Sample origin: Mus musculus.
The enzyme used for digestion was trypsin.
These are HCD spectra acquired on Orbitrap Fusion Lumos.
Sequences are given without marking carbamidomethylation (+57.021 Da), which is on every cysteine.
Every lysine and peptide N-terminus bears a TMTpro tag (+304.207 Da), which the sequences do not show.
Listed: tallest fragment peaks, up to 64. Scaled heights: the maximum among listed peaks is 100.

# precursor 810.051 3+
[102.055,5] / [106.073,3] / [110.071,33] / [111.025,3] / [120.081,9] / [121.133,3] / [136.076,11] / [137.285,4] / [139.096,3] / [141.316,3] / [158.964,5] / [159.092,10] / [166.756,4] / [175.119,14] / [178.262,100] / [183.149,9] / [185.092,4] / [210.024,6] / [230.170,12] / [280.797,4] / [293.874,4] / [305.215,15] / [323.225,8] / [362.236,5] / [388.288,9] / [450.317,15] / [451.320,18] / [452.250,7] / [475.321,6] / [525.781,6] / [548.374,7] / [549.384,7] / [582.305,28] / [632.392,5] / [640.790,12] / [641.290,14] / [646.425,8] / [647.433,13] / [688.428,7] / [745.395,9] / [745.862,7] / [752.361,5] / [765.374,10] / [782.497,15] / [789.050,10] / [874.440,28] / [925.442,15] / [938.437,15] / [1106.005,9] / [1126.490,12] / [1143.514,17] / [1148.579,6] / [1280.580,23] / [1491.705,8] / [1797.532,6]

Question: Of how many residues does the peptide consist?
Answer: Peptide length = 16 residues.

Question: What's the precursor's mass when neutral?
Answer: First m/z − 1.00728, then × 3: 2427.131 Da.

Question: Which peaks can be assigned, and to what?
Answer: 175.119: y1 +R, 582.305: y4 +MYI, 925.442: y7 +DLD, 1143.514: y8 +W(diox), 1280.580: y9 +H, 640.790: y9++, 745.862: y11++ +PI, 452.250: b1 +M(ox), 752.361: b3 +NW, 938.437: b5 +GE, 1148.579: b7 +PI, 1126.490: y8-NH3, 745.395: b4-CH4SO, 874.440: b5-CH4SO, 102.055: Imm-E, 110.071: Imm-H, 136.076: Imm-Y, 159.092: Imm-W, 305.215: cleaved tag, 641.290: y9++ 13C

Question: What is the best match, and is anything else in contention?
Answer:
1. M(ox)NWGEPIHW(diox)DLDMYIR: 90%

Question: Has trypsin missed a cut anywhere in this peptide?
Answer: Count: 0.

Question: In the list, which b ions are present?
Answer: b1, b3, b5 and b7.

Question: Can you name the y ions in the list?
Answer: y1, y4, y7, y8, y9 and y11.